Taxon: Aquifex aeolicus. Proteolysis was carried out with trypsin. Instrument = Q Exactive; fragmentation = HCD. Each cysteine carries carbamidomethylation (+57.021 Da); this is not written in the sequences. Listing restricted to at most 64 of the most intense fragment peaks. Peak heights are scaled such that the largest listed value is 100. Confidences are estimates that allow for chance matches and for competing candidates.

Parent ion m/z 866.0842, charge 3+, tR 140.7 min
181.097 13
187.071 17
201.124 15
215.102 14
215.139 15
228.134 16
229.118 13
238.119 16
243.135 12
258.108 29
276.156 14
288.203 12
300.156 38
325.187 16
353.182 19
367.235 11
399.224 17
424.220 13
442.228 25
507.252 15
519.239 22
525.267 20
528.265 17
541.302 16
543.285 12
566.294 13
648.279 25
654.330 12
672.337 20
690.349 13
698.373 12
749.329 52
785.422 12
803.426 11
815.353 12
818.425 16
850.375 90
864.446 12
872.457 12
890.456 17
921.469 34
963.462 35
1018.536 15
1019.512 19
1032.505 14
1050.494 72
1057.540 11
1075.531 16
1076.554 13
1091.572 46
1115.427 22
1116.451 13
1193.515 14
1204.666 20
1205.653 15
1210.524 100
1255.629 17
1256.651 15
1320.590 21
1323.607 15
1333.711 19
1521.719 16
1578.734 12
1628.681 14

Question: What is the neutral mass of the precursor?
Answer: Evaluating 3 × (m/z − 1.00728) gives 2595.231 Da.

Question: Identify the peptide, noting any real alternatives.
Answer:
* EGALATFLSGAGPTICSLTTENEEK [0.99]

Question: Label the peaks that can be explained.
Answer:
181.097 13 unassigned
187.071 17 b2
201.124 15 internal-LS
215.102 14 unassigned
215.139 15 internal-TI
228.134 16 unassigned
229.118 13 unassigned
238.119 16 unassigned
243.135 12 unassigned
258.108 29 b3
276.156 14 y2
288.203 12 unassigned
300.156 38 unassigned
325.187 16 unassigned
353.182 19 b4-H2O
367.235 11 unassigned
399.224 17 unassigned
424.220 13 b5-H2O
442.228 25 b5
507.252 15 unassigned
519.239 22 y4
525.267 20 b6-H2O
528.265 17 unassigned
541.302 16 unassigned
543.285 12 b6
566.294 13 unassigned
648.279 25 y5
654.330 12 unassigned
672.337 20 b7-H2O
690.349 13 b7
698.373 12 unassigned
749.329 52 y6
785.422 12 b8-H2O
803.426 11 b8
815.353 12 unassigned
818.425 16 unassigned
850.375 90 y7
864.446 12 unassigned
872.457 12 b9-H2O
890.456 17 b9
921.469 34 unassigned
963.462 35 y8
1018.536 15 b11
1019.512 19 unassigned
1032.505 14 unassigned
1050.494 72 y9
1057.540 11 b12-H2O
1075.531 16 b12
1076.554 13 unassigned
1091.572 46 unassigned
1115.427 22 unassigned
1116.451 13 unassigned
1193.515 14 y10-NH3
1204.666 20 unassigned
1205.653 15 unassigned
1210.524 100 y10
1255.629 17 b14-H2O
1256.651 15 unassigned
1320.590 21 unassigned
1323.607 15 y11
1333.711 19 unassigned
1521.719 16 y13
1578.734 12 y14
1628.681 14 unassigned

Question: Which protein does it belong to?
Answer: Homoserine kinase (thrB, O67332), residues 240 to 264.

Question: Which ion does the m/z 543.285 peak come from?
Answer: Peak at m/z 543.285, assigned b6: the first 6 residues (EGALAT), charge 1+.

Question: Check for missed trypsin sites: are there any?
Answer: Missed sites: 0.

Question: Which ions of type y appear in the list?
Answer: y2, y4, y5, y6, y7, y8, y9, y10, y11, y13 and y14.